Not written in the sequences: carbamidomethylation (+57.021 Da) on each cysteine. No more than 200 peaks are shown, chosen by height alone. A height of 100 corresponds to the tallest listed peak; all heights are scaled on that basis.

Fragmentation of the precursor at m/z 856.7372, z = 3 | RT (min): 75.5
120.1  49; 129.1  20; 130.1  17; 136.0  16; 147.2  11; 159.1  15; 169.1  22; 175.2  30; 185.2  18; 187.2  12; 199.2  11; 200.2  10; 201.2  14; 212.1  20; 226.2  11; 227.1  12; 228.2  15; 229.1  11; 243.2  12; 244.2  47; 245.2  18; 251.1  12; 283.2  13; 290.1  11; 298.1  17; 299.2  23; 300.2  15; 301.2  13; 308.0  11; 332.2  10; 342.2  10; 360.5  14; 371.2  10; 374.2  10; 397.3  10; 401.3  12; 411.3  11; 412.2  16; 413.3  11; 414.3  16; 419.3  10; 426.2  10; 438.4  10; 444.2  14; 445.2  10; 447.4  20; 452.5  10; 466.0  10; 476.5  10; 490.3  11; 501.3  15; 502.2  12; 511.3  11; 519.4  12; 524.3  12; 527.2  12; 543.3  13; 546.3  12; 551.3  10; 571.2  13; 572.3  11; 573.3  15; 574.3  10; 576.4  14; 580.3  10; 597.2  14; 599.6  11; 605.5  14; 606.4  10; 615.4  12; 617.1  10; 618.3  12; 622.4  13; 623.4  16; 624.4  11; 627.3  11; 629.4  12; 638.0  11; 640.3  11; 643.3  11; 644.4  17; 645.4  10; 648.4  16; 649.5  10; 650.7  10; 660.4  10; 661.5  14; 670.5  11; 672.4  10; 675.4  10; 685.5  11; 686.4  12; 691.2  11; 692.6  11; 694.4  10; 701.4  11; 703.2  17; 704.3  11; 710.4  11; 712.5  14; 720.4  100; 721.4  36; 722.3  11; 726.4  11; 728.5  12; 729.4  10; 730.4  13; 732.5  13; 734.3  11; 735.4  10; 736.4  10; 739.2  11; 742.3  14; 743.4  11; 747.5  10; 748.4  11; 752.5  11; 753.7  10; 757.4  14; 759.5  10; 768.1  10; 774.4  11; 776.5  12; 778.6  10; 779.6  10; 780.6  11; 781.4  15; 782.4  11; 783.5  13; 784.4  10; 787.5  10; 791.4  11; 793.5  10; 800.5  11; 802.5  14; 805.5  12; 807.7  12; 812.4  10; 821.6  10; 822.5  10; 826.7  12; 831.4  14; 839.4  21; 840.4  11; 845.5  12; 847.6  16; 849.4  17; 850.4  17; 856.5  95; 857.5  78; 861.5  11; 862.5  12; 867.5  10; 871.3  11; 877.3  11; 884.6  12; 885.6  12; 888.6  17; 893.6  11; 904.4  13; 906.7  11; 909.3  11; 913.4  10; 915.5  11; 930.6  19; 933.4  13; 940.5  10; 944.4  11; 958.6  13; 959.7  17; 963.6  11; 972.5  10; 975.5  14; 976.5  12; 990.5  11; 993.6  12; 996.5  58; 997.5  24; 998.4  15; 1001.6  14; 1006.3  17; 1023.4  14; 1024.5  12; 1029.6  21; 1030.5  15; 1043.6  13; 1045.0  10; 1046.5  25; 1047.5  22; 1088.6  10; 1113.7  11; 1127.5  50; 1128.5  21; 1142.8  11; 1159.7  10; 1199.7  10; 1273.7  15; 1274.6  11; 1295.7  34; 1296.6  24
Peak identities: y1 (175.2) | y2 (290.1) | y3 (419.3) | y5 (623.4) | y6 (720.4) | y7 (849.4) | y8 (996.5) | y9 (1127.5) | y11 (1295.7) | y11++ (648.4) | y16++ (906.7) | b2 (185.2) | b4 (412.2) | b7 (757.4) | b8 (904.4) | b9 (975.5) | b10 (1046.5) | b11 (1159.7) | b12 (1273.7) | Imm-F (120.1) | y8 isotope (997.5) | y9 isotope (1128.5) | b12 isotope (1274.6) | y11 isotope (1296.6)
Candidate: IANLGQCFAAINPAMFEPGFEDR, near certain, 99%
PTMs: only the fixed ones; Calculated monoisotopic mass: 2567.1937 Da; From protein: Malate dehydrogenase (A0A913WYX6); Protein positions: 293-315; Organism: Exaiptasia diaphana; Measured neutral mass: 2567.190 Da

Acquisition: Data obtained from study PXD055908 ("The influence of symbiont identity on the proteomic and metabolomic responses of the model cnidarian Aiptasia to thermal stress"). Sampled organism(s): Exaiptasia diaphana. Conditions of this sample: material: host tissue fraction (symbionts removed). The protease here was trypsin. How were the spectra acquired? On Orbitrap Fusion Lumos, using HCD. The fragment scans are low resolution (about ±0.5 m/z).